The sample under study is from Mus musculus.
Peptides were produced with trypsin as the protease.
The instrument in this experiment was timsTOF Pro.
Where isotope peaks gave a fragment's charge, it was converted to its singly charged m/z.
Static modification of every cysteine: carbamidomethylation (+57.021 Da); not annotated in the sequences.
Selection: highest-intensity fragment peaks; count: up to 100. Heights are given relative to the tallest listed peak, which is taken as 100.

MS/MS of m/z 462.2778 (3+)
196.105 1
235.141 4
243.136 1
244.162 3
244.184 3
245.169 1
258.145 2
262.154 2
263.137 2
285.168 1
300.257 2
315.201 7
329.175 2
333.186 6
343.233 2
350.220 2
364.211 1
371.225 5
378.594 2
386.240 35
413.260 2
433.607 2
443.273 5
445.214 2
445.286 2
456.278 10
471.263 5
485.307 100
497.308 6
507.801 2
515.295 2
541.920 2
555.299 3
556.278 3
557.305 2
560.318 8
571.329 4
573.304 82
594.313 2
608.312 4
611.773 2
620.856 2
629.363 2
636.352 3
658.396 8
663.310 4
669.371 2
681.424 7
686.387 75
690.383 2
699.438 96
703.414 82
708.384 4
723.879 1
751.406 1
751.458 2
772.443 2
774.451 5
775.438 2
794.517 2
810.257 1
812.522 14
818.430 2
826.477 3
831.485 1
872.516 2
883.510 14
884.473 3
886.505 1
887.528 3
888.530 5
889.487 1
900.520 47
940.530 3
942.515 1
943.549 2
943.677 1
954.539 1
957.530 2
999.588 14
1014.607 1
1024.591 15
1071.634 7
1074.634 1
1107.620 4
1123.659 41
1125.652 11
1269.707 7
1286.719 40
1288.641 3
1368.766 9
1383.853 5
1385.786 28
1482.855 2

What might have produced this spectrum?
KEIAMIK(+86.04)VAAPK
How sure: 90%

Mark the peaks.
244.16 (y2) | 315.20 (y3) | 386.24 (y4) | 485.31 (y5) | 699.44 (y6) | 350.22 (y6++) | 812.52 (y7) | 943.55 (y8) | 1014.61 (y9) | 507.80 (y9++) | 258.15 (b2) | 371.23 (b3) | 573.30 (b5) | 686.39 (b6) | 900.52 (b7) | 999.59 (b8) | 571.33 (b10++) | 555.30 (b5-H2O) | 556.28 (b5-NH3) | 669.37 (b6-NH3) | 883.51 (b7-NH3) | 1123.66 (b10-H2O) | 343.23 (a3) | 658.40 (a6) | 456.28 (parent-H2O+++)

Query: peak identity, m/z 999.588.
What appears at m/z 999.588 is b8, namely the first 8 residues (KEIAMIKV), charge 1+.

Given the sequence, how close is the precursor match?
From the calculated m/z, 462.2793, an error of -3.2 ppm follows.

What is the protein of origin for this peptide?
Acyl-CoA dehydrogenase family member 11 (Acad11, Q80XL6), residues 704 to 715.